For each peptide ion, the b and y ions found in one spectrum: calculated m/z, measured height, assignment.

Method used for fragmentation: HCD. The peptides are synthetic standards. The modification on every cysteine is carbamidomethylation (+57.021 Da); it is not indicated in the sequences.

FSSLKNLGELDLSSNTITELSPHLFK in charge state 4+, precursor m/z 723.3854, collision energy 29
147.1128 21 y1
204.1363 3 y3²⁺
235.1077 47 b2
294.1812 27 y2
322.1397 6 b3
364.7081 5 y6²⁺
407.2653 6 y3
424.2372 4 b8²⁺
435.2238 9 b4
485.7715 3 y8²⁺
488.7585 21 b9²⁺
536.2953 19 y9²⁺
544.3242 11 y4
545.3006 9 b10²⁺
563.3188 11 b5
592.8373 7 y10²⁺
602.8140 40 b11²⁺
641.3770 65 y5
659.3561 10 b12²⁺
677.3617 13 b6
700.3826 20 y12²⁺
702.8721 5 b13²⁺
728.4090 66 y6
743.8986 20 y13²⁺
787.4147 52 y14²⁺
790.4457 21 b7
803.4096 7 b15²⁺
841.4930 37 y7
843.9567 23 y15²⁺
847.4672 22 b8
853.9334 9 b16²⁺
866.4534 11 b24³⁺
901.4702 38 y16²⁺
915.4763 9 b25³⁺
958.0122 15 y17²⁺
970.5356 44 y8
976.5098 58 b9
1071.5834 100 y9
1184.6674 18 y10
1204.6208 22 b11
1285.7151 9 y11

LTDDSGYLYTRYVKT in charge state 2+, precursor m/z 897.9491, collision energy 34
120.0655 2 y1
215.1390 48 b2
248.1605 64 y2
330.1660 10 b3
347.2289 5 y3
445.1929 20 b4
510.2922 6 y4
532.2249 7 b5
589.2464 7 b6
632.3402 4 y10²⁺
643.3066 5 b11²⁺
666.3933 19 y5
675.8563 5 y11²⁺
733.3698 4 y12²⁺
752.3098 15 b7
767.4410 45 y6
790.8832 6 y13²⁺
841.4070 15 y14²⁺
865.3938 4 b8
930.5043 100 y7
1043.5884 99 y8
1206.6517 38 y9
1263.6732 71 y10
1285.6060 14 b11
1350.7052 54 y11
1448.6692 18 b12
1465.7322 26 y12
1547.7377 15 b13
1580.7592 41 y13
1681.8068 11 y14

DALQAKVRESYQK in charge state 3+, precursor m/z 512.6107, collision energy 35
147.1128 42 y1
187.0713 56 b2
275.1714 9 y2
300.1554 17 b3
428.2140 3 b4
438.2347 4 y3
455.2431 10 y7²⁺
499.2511 4 b5
519.2905 25 y8²⁺
525.2667 5 y4
549.7988 4 b10²⁺
554.8091 93 y9²⁺
618.8384 100 y10²⁺
631.3304 5 b11²⁺
654.3093 10 y5
675.3804 86 y11²⁺
695.3597 8 b12²⁺
710.8990 8 y12²⁺
810.4105 8 y6
909.4789 14 y7
1037.5739 7 y8
1108.6110 12 y9

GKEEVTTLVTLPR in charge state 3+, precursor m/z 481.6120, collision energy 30
136.5895 1 y2²⁺
175.1190 6 y1
186.1237 4 b2
243.6554 1 y4²⁺
272.1717 20 y2
293.1896 4 y5²⁺
315.1663 1 b3
373.1900 1 b7²⁺
385.2558 18 y3
429.7320 1 b8²⁺
444.2089 3 b4
486.3035 100 y4
529.7900 1 b10²⁺
543.2773 7 b5
585.3719 61 y5
644.3250 5 b6
693.4036 1 y12²⁺
698.4559 10 y6
745.3727 17 b7
799.5036 3 y7
858.4567 16 b8
900.5513 1 y8
957.5251 1 b9

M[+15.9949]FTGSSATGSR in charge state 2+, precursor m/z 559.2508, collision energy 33
175.1190 6 y1
262.1510 2 y2
295.1111 62 b2
319.1725 11 y3
333.1643 2 y7²⁺
396.1588 16 b3
412.1989 1 y9²⁺
420.2201 18 y4
453.1802 1 b4
491.2572 18 y5
540.2123 1 b5
578.2892 26 y6
665.3213 22 y7
722.3428 83 y8
823.3904 100 y9
970.4589 15 y10

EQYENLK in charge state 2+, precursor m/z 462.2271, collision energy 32
147.1128 33 y1
258.1085 8 b2
260.1969 30 y2
333.6765 8 y5²⁺
374.2398 51 y3
421.1718 1 b3
503.2824 56 y4
666.3457 100 y5
794.4043 2 y6

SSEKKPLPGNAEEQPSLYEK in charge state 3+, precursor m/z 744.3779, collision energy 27
147.1128 15 y1
175.0713 8 b2
276.1554 12 y2
368.6974 6 y6²⁺
432.2089 4 b4
439.2187 21 y3
462.7611 4 b9²⁺
519.7825 7 b10²⁺
552.3028 3 y4
555.3011 27 b11²⁺
560.3038 12 b5
619.8224 36 b12²⁺
639.3348 6 y5
684.3437 32 b13²⁺
731.3464 59 y13²⁺
736.3876 100 y6
748.3730 45 b14²⁺
770.4407 29 b7
836.4149 7 y15²⁺
840.4154 7 b16²⁺
864.4462 14 y7
896.9574 14 b17²⁺
900.4623 9 y16²⁺
964.5098 9 y17²⁺
978.4891 8 b18²⁺
993.4888 32 y8
1038.5579 4 b10
1122.5314 21 y9
1193.5685 9 y10

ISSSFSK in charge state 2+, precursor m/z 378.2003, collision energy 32
147.1128 27 y1
201.1234 11 b2
234.1448 54 y2
381.2133 21 y3
468.2453 17 y4
555.2773 34 y5
642.3093 100 y6

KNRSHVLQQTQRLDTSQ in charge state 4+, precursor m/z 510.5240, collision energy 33
147.0764 100 y1
234.1084 6 y2
312.1722 3 b5²⁺
361.7065 14 b6²⁺
418.2485 18 b7²⁺
482.2778 13 b8²⁺
492.9429 4 b12³⁺
546.3071 7 b9²⁺
568.9799 38 b14³⁺
602.6625 20 b15³⁺
623.3372 7 b5
631.6732 19 b16³⁺
852.9662 7 b14²⁺
903.4901 3 b15²⁺